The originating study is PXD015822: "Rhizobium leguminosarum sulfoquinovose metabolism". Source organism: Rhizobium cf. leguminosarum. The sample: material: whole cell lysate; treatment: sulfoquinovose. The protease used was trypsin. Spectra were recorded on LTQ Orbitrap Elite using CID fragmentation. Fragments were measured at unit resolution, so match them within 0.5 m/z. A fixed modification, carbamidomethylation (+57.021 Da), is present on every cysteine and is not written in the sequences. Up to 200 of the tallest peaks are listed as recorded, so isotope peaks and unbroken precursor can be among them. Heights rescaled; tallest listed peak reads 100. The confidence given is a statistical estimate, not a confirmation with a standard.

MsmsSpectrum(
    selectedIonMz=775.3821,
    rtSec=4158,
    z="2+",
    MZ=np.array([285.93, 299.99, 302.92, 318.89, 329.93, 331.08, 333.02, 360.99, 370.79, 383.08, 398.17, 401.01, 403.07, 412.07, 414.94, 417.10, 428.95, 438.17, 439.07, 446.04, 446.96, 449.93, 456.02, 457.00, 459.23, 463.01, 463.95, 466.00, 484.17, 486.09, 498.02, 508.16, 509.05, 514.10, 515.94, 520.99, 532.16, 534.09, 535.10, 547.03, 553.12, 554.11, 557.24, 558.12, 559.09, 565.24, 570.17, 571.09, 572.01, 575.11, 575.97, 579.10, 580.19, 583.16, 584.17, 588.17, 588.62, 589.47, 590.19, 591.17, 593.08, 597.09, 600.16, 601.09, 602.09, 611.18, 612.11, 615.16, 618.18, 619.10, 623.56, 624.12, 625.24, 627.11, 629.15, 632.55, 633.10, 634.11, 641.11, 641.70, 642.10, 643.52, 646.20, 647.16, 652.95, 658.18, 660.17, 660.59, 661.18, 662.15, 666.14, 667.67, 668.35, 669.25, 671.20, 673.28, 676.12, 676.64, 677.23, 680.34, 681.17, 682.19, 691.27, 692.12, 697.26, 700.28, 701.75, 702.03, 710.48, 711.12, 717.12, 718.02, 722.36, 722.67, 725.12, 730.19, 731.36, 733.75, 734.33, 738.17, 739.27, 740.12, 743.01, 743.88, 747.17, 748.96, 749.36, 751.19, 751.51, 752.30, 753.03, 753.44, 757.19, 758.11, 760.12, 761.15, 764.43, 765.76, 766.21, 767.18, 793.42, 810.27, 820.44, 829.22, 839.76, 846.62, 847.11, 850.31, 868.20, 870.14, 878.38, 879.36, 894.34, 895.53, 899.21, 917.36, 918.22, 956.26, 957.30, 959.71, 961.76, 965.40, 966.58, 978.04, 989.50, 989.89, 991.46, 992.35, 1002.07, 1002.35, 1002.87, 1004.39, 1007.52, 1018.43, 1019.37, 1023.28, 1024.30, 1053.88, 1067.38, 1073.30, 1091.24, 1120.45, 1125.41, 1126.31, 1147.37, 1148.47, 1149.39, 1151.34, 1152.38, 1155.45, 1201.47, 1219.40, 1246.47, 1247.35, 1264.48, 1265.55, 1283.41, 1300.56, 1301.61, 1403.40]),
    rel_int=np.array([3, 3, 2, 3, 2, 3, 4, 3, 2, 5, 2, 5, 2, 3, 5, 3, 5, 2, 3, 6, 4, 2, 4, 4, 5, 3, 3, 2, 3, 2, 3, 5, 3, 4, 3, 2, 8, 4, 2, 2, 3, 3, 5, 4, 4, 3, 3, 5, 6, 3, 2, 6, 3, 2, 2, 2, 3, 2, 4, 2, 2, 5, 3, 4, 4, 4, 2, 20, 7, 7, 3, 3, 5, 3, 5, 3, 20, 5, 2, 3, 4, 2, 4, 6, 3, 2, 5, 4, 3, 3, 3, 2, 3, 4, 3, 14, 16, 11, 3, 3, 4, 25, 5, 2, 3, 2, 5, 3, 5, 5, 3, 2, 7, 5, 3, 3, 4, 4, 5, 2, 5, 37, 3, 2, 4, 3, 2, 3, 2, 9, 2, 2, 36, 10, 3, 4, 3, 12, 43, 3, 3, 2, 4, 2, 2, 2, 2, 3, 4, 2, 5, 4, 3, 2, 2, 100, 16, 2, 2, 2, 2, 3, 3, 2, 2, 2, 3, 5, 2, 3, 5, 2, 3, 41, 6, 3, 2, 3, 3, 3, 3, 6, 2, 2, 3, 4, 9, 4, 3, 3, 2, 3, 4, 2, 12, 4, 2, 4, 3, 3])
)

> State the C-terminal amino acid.
Lysine (K)

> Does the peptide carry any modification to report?
None.

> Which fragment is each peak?
* 331.08 = y3
* 383.08 = b4-H2O
* 459.23 = y5
* 514.10 = b5-H2O
* 532.16 = b5
* 590.19 = y6
* 615.16 = b6-H2O
* 633.10 = b6
* 634.11 = b6 isotope
* 673.28 = y7-H2O or y13-H2O 2+
* 682.19 = y13 2+
* 691.27 = y7
* 692.12 = y7 isotope
* 766.21 = precursor-H2O 2+
* 917.36 = y9
* 918.22 = y9 isotope
* 1018.43 = y10
* 1019.37 = y10 isotope
* 1148.47 = b11
* 1149.39 = y11
* 1201.47 = b12-H2O
* 1219.40 = b12
* 1246.47 = y12-H2O
* 1247.35 = y12-H2O isotope
* 1264.48 = y12
* 1265.55 = y12 isotope

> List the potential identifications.
1. SVVDMTPETMGALAK: 99%

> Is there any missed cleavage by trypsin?
None.

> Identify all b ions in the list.
b5, b6, b11 and b12.

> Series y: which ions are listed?
y3, y5, y6, y7, y9, y10, y11, y12 and y13.